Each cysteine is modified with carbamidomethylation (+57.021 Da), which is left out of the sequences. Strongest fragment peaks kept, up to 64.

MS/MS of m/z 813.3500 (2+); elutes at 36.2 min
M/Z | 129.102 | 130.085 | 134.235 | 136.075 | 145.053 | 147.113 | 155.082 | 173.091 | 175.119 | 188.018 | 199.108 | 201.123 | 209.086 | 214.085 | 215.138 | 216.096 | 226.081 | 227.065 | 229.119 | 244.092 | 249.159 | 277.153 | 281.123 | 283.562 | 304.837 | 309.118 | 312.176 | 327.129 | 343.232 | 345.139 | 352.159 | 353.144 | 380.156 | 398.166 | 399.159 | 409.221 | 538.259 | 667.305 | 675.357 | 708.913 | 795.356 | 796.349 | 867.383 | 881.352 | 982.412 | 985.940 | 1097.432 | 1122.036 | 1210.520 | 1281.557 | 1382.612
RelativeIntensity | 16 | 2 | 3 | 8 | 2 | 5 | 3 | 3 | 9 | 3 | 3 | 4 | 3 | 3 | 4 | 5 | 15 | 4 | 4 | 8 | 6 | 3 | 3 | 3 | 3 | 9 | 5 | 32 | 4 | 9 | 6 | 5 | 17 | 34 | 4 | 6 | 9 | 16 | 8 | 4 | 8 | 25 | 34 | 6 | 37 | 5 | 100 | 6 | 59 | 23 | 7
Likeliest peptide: ENTALDDAEEESFR
Match probability: 99%
Next best: none
Formula: C66H100N18O30 | Theoretical neutral mass: 1624.6853 Da | Precursor mass error: +0.1 ppm | Matched intensity: 75% | Taxon: Homo sapiens | Measured neutral mass: 1624.685 Da
Assigned peaks:
155.082,internal TA-18
173.091,internal TA
175.119,y1
201.123,internal LD-28
216.096,a2
226.081,b2-18
227.065,b2-17
229.119,internal LD
244.092,b2
327.129,b3-18
345.139,b3
398.166,b4-18
399.159,b4-17
409.221,y3
538.259,y4
667.305,y5
796.349,y6
867.383,y7
982.412,y8
1097.432,y9
1210.520,y10
1281.557,y11
1382.612,y12

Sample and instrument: The sample was prepared from Homo sapiens. The fragments were produced by HCD.